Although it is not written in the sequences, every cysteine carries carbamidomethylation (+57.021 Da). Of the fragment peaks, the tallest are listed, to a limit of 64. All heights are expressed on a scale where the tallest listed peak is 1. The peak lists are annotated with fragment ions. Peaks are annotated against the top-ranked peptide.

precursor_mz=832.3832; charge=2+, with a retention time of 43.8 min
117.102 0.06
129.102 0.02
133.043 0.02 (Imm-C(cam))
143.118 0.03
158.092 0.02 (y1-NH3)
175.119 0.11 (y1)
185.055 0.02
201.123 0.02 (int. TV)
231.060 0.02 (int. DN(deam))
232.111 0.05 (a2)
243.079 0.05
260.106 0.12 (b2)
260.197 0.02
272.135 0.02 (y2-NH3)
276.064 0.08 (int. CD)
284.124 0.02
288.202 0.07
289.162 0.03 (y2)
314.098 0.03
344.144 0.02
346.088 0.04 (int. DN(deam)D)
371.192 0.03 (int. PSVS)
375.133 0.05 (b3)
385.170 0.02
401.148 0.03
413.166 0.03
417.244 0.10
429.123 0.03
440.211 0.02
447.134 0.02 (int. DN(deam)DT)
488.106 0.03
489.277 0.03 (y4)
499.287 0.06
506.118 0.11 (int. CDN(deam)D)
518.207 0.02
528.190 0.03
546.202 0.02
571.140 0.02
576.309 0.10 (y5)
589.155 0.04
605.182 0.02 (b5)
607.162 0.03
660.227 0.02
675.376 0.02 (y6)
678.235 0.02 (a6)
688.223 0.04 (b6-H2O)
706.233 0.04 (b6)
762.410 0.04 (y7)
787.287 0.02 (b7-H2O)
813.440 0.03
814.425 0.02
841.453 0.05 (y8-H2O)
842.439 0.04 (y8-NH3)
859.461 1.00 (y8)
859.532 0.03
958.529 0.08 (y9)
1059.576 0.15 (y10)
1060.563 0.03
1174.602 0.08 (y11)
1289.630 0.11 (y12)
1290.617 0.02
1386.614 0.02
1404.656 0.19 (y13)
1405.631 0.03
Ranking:
1. VCDN(deam)DTVPSVSSINR (confident, 99%)
Modifications: deamidation on N4; Molecular formula: C66H110N20O28S; Monoisotopic mass: 1662.7519 Da; Matched intensity: 73%; Observed mass: 1662.752 Da; Residues whose order the peaks leave open: V1-C2, S12-I13

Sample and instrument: The analysed material came from Homo sapiens. Sample conditions: clinical group: histologically normal; time: adult; material: B cells; extract: basic reversed-phase peptide fractionation; method: basic reversed-phase fractionation, LTQ Orbitrap Elite; fraction: 22. Enzymatic digestion was performed using trypsin. Fragment ions were generated by HCD.